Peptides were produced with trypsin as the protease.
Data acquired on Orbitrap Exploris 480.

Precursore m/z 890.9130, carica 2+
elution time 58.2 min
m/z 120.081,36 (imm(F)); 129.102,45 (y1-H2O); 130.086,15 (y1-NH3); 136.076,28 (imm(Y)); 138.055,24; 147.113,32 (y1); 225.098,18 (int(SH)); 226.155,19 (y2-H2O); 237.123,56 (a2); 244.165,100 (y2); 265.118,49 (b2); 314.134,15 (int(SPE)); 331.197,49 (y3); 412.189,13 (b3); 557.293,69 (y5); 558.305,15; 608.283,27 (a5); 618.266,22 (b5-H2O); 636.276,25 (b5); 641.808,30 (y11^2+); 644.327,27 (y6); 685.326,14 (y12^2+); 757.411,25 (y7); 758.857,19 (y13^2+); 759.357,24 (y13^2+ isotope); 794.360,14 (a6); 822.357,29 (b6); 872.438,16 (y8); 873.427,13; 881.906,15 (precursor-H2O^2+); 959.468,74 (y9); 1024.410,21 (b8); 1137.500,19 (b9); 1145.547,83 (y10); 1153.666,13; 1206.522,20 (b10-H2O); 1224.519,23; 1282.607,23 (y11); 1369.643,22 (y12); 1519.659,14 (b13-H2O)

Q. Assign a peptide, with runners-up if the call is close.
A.
- TYFSHWSDLSPESPK (confidence 99%)

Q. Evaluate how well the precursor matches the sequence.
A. +0.6 ppm, based on a calculated m/z of 890.9125.

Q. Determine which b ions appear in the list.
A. b2, b3, b5, b6, b8 and b9.

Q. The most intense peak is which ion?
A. The signal at m/z 244.165 is annotated y2: the last 2 residues (PK), charge 1+.

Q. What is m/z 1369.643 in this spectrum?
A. The ion observed at m/z 1369.643 is y12. It represents the last 12 residues (SHWSDLSPESPK), charge 1+.